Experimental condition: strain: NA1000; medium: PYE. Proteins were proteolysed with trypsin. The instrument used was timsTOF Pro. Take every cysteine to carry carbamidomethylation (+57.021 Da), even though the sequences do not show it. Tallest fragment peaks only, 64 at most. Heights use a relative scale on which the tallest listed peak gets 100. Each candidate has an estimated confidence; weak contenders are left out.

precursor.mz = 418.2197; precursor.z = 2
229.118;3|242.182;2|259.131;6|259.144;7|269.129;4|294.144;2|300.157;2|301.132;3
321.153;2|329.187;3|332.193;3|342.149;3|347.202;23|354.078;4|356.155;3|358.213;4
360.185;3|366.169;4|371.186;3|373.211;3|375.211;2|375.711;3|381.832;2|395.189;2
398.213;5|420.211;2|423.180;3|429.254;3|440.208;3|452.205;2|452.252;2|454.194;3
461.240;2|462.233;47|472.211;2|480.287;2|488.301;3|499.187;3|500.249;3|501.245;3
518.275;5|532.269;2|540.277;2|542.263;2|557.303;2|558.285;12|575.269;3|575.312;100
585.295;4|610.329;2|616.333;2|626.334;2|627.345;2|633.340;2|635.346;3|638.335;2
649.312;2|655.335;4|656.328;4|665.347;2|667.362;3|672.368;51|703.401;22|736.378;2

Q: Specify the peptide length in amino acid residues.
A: Its length is 7 residues.

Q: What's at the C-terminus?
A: Arginine (R).

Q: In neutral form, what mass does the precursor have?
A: The m/z less the proton mass (1.00728), all multiplied by 2, is 834.425 Da.

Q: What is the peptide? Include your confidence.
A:
1) YPLDATR [0.95]

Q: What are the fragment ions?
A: int(LD) (229.118) | y2-17 (259.144) | int(LDA) (300.157) | y3-18 (329.187) | y3 (347.202) | y4 (462.233) | b5-18 (542.263) | y5-18 (557.303) | y5-17 (558.285) | y5 (575.312) | y6-17 (655.335) | y6 (672.368)

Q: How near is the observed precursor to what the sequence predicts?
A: By calculation the m/z is 418.2191, which means an error of +1.5 ppm.

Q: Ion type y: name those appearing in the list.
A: y3, y4, y5 and y6.

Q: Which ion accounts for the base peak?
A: m/z 575.312 is identified as y5, representing the last 5 residues (LDATR), charge 1+.

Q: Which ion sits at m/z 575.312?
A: Peak m/z 575.312 -> y5: the last 5 residues (LDATR), charge 1+.